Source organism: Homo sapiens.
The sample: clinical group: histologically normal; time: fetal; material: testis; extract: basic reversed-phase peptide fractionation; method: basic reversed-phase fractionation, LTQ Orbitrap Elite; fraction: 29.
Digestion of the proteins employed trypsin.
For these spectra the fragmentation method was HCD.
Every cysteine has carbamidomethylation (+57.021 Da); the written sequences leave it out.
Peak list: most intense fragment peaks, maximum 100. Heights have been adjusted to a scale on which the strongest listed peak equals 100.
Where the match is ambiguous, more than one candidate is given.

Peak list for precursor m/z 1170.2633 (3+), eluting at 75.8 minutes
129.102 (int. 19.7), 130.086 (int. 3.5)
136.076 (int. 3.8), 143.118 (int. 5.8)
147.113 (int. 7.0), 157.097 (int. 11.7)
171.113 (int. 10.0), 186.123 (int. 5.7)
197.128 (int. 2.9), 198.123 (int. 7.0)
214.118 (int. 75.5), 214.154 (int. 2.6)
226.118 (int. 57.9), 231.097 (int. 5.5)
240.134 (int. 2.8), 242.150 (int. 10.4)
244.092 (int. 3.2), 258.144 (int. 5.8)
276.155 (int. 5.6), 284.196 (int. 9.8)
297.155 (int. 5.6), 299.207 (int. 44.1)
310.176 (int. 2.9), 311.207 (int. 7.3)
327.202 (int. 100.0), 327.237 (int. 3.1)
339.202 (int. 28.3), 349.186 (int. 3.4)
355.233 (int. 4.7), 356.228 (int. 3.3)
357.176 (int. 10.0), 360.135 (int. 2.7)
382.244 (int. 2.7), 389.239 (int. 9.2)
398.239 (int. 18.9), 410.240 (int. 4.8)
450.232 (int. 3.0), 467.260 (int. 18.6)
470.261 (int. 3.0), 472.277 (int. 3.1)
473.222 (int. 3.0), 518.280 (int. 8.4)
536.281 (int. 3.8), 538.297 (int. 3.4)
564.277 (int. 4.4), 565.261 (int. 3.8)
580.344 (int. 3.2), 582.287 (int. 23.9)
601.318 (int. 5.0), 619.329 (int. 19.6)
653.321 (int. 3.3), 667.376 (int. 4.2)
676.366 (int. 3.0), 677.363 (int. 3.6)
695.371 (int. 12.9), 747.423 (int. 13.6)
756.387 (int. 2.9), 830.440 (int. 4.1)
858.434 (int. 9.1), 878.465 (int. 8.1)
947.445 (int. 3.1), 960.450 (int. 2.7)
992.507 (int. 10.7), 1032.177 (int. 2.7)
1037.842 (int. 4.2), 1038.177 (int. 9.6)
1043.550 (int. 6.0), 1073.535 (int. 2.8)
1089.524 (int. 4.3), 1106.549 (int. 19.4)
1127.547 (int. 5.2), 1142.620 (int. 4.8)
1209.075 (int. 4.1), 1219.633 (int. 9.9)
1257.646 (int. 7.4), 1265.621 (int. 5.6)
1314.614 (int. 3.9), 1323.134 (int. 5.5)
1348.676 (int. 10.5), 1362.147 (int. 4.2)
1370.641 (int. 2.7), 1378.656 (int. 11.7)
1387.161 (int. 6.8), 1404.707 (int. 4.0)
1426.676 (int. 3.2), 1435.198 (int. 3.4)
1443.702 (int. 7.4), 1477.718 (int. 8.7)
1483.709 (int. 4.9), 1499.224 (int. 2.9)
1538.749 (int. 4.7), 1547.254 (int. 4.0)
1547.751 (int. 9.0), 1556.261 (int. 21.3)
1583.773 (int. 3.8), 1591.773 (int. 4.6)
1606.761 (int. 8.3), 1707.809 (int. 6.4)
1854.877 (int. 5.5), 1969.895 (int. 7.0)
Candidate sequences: {"(carb)-LGLAPQIQDLYGKVDFTEEEINNMKTELEK": 0.99}
Mods: carbamylation on the N-terminus
Formula: C154H246N38O53S
Theoretical neutral mass: 3507.7443 Da
Mass error: +6.8 ppm
Share of listed intensity explained: 83%
Protein match: Ras GTPase-activating-like protein IQGAP1 (IQGAP1, P46940)
Protein positions: 162-191
Organism: Homo sapiens
Observed mass: 3507.768 Da
Ions assigned: b(3) 327.202, b(2) 214.118, internal-PQ 226.118, a(3) 299.207, internal-PQI 339.202, internal-PQIQD 582.287, y(26)++ 1556.261, a(1) 129.102, y(5) 619.329, y(9) 1106.549, b(4) 398.239, internal-PQIQ 467.260, y(6) 747.423, internal-PQIQDL 695.371, y(23)-NH3++ 1378.656, b(1) 157.097, y(8) 992.507, y(11) 1348.676, internal-QI 242.150, internal-IQD 357.176, internal-GL 171.113, y(10) 1219.633, y(3) 389.239, y(26)-NH3++ 1547.751, y(12) 1477.718, y(4) 518.280, y(13) 1606.761, y(7) 878.465, y(24)++ 1443.702, internal-PQ-CO 198.123, y(16) 1969.895, y(1) 147.113, y(23)++ 1387.161, y(14) 1707.809, internal-GL-CO 143.118, y(2)-H2O 258.144, a(2) 186.123, internal-APQ 297.155, y(2) 276.155, y(21)++ 1265.621, y(15) 1854.877, y(22)++ 1323.134, internal-TE 231.097, y(19)++ 1127.547, y(5)-H2O 601.318, internal-LAPQ 410.240, y(27)++ 1591.773, y(9)-NH3 1089.524, y(20)++ 1209.075, y(26)-H2O++ 1547.254, y(22)-NH3++ 1314.614, Imm-Y 136.076, y(1)-NH3 130.086, y(24)-NH3++ 1435.198, internal-YGK 349.186, internal-QD 244.092, internal-KTEL 472.277, internal-TELE 473.222, internal-IQDL 470.261, y(25)-NH3++ 1499.224, internal-NNM 360.135, internal-QI-CO 214.154